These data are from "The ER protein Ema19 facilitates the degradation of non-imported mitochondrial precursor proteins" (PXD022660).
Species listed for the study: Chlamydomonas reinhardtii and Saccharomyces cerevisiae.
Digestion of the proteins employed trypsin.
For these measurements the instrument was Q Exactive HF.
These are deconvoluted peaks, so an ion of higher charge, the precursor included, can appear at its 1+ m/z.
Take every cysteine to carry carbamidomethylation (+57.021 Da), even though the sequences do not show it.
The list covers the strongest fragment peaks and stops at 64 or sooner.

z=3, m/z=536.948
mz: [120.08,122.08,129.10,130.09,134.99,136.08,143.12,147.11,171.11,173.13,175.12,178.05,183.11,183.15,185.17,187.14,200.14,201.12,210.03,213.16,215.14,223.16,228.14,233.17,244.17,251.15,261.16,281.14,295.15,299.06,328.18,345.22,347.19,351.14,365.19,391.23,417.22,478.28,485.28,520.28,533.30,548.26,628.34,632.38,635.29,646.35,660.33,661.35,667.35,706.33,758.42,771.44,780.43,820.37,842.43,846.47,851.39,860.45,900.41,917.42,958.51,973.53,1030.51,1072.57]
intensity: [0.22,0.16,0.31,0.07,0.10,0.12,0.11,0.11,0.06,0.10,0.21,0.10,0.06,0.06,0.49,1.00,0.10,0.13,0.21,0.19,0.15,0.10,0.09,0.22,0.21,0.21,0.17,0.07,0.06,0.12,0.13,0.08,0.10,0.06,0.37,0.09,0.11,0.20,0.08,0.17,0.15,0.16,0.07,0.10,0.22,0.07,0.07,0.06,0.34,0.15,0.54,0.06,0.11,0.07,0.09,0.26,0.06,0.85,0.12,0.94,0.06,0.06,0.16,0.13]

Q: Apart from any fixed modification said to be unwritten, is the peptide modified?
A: No, none.

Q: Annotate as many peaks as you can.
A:
mz,ion
175.12,y1 +R
417.22,y3 +NQ
548.26,y4 +M
635.29,y5 +S
706.33,y6 +A
820.37,y7 +N
917.42,y8 +P
1030.51,y9 +L
215.14,b2 +TI
900.41,y8-NH3
187.14,a2
365.19,internal NIH
478.28,internal INIH

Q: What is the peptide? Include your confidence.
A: TINIHLPNASMNQR (near certain, 99%)

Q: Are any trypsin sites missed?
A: It has none.

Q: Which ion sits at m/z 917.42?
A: Ion y8 is the peak at m/z 917.42: the last 8 residues (PNASMNQR), charge 1+.

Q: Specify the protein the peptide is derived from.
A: Nucleoporin NUP120 (NUP120, P35729, Saccharomyces cerevisiae), residues 92 to 105.